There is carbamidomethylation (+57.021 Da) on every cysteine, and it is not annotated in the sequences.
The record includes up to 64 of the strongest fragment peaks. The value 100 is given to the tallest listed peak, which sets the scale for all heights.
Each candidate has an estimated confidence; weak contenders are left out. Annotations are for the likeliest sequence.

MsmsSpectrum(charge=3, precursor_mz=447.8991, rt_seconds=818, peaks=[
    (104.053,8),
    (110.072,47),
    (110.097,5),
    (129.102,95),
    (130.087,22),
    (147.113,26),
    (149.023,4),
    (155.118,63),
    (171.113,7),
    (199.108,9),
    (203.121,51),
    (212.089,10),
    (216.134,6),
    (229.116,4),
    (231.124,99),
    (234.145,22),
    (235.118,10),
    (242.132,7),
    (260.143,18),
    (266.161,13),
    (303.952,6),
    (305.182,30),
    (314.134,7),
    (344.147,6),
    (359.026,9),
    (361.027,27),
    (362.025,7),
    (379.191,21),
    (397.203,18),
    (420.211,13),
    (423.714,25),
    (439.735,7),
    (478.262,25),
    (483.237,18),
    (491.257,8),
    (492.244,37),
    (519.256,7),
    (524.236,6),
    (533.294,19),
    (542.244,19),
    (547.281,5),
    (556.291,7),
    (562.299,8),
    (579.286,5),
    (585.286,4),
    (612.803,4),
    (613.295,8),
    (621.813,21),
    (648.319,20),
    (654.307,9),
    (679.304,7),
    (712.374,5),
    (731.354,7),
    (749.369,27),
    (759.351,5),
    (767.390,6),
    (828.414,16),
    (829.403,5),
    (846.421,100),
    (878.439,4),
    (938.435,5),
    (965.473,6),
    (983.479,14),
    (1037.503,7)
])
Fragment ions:
  147.113 y1
  234.145 y2
  305.182 y3
  420.211 y4
  533.294 y5
  648.319 y6
  749.369 y7
  846.421 y8
  423.714 y8 2+
  983.479 y9
  492.244 y9 2+
  556.291 y10 2+
  621.813 y11 2+
  1037.503 b9
  519.256 b9 2+
  129.102 y1-H2O
  130.087 y1-NH3
  216.134 y2-H2O
  731.354 y7-H2O
  828.414 y8-H2O
  965.473 y9-H2O
  483.237 y9-H2O 2+
  547.281 y10-H2O 2+
  612.803 y11-H2O 2+
  613.295 y11-NH3 2+
  478.262 b4-H2O
  203.121 a2
  171.113 internal PT-CO
  199.108 internal PT
  229.116 internal DL
  235.118 internal HP
  260.143 internal MK
  266.161 internal KH
  314.134 internal PTD
  344.147 internal DLD
  397.203 internal MKH
  542.244 internal PTDLD
  104.053 imm. M
  110.072 imm. H
Peptide call: VMKHPTDLDASK
P(correct): 99%
Mods: none; Matched intensity: 70%; Protein's organism: Mus musculus; Measured neutral mass: 1340.675 Da; Order not fixed by the main ion series: none

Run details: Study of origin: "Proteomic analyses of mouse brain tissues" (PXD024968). This sample is of Mus musculus origin. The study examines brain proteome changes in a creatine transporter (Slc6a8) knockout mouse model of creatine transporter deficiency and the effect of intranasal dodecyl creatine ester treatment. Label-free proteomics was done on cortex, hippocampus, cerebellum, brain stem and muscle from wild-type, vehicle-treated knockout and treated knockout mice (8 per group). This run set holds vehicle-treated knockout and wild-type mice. The proteins had been digested by trypsin. Which instrument and fragmentation? Q Exactive HF and HCD.